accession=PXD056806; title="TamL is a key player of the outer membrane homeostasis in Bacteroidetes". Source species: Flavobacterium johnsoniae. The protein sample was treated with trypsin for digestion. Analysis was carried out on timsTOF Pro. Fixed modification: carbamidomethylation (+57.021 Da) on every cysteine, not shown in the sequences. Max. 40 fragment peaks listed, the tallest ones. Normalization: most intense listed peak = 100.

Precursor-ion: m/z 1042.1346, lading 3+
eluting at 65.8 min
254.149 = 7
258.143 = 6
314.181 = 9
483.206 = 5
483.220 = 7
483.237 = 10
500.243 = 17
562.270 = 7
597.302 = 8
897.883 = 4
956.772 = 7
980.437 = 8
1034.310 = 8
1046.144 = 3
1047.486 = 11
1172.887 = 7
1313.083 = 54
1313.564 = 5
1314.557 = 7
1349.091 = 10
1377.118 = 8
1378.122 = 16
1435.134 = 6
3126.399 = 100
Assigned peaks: 258.143 b3, 483.220 b6-NH3, 500.243 b6, 562.270 internal RYQN, 597.302 b7, 1313.083 y20++, 1377.118 y22++
First choice: SVANGAPAYWNNPYFERYQNYQNDSR (60%); none of these (40%)